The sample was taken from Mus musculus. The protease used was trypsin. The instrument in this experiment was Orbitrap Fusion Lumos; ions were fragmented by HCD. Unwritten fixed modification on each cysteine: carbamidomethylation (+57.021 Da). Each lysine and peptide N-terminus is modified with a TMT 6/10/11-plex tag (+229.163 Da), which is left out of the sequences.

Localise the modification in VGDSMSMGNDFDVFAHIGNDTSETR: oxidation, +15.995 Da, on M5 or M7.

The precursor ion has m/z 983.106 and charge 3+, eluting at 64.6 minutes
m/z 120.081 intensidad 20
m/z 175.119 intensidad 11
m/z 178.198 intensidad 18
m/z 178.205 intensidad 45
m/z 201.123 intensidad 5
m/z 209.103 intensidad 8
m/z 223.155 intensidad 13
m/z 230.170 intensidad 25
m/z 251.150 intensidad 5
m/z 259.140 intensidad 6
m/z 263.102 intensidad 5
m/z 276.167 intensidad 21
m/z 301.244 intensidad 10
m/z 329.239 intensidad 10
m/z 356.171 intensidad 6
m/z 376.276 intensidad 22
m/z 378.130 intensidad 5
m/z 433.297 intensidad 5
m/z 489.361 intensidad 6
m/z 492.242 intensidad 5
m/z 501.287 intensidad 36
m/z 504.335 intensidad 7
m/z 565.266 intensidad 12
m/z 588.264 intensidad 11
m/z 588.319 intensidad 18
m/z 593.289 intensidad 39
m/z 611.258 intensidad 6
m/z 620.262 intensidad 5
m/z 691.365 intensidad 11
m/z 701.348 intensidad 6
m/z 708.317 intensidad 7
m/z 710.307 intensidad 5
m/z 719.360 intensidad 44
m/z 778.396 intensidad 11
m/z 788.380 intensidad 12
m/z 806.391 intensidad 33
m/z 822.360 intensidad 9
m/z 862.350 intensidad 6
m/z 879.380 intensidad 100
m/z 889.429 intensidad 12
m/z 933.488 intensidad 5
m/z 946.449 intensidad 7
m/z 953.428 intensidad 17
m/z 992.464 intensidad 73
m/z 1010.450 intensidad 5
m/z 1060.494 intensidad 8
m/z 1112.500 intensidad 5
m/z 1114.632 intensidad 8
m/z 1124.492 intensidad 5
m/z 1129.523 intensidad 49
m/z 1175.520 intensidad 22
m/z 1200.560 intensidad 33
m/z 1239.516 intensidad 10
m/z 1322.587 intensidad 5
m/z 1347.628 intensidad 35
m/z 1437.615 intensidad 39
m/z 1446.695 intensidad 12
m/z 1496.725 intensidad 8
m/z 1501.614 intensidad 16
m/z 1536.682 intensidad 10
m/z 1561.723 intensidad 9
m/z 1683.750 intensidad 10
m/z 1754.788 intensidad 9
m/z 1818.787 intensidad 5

The modification sits at M7, so the peptide is VGDSMSM(ox)GNDFDVFAHIGNDTSETR. The signal assigned to b_5 at 719.360 and b_6 at 806.391 is compatible with M7 and not with M5.

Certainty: high
Identified fragments: 120.081 F immonium, 175.119 y_1, 209.103 internal AH, 223.155 internal HI-CO, 230.170 tag ion, 251.150 internal HI, 259.140 y_2-NH3, 263.102 internal DF, 276.167 y_2, 301.244 a_1, 329.239 b_1, 356.171 internal FAH, 378.130 internal DFD, 492.242 y_4, 501.287 b_3, 565.266 y_10^2, 588.319 b_4, 593.289 y_5, 691.365 a_5, 701.348 b_5-H2O, 708.317 y_6, 719.360 b_5, 778.396 a_6, 788.380 b_6-H2O, 806.391 b_6, 822.360 y_7, 862.350 y_8-NH3, 879.380 y_8, 889.429 b_7-CH4SO, 946.449 b_8-CH4SO, 953.428 b_7, 992.464 y_9, 1010.450 b_8, 1060.494 b_9-CH4SO, 1112.500 y_10-NH3, 1124.492 b_9, 1129.523 y_10, 1175.520 b_10-CH4SO, 1200.560 y_11, 1239.516 b_10, 1322.587 b_11-CH4SO, 1347.628 y_12, 1437.615 b_12-CH4SO, 1446.695 y_13, 1501.614 b_12, 1536.682 b_13-CH4SO, 1561.723 y_14, 1683.750 b_14-CH4SO, 1754.788 b_15-CH4SO, 1818.787 b_15